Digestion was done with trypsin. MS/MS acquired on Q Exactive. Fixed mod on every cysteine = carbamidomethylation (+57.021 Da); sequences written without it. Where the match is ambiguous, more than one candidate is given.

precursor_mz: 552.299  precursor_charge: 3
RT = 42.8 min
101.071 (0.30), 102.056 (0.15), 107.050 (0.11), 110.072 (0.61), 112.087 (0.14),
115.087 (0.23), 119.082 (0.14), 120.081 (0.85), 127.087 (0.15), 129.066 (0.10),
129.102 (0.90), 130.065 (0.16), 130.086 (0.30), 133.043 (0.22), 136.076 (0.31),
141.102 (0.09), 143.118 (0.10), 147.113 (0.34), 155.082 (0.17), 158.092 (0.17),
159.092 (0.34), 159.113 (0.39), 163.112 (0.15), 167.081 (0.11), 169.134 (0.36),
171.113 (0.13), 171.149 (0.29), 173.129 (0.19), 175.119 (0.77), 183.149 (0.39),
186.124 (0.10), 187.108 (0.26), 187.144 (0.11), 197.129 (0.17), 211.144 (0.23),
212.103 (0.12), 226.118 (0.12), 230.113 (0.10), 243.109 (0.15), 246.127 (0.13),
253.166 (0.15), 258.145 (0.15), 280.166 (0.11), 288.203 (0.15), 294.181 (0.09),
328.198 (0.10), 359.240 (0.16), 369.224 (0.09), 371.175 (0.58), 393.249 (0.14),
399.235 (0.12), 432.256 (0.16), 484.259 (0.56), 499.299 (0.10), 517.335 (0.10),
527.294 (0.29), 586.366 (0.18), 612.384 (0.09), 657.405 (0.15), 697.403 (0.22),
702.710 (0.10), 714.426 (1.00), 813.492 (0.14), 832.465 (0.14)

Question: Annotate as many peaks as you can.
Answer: 175.12 is y1, 288.20 is y2, 359.24 is y3, 586.37 is y5, 657.41 is y6, 714.43 is y7, 813.49 is y8, 211.14 is b2, 371.18 is b3, 484.26 is b4, 158.09 is y1-NH3, 697.40 is y7-NH3, 183.15 is a2, 243.11 is int GAN, 258.15 is int TVG, 112.09 is immonium R-NH3, 133.04 is immonium C(cam)

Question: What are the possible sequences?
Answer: PICLPCTVGANLALR
Assignment confidence: 0.99

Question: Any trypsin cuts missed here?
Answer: The peptide contains none.

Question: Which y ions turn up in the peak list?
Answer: y1, y2, y3, y5, y6, y7 and y8.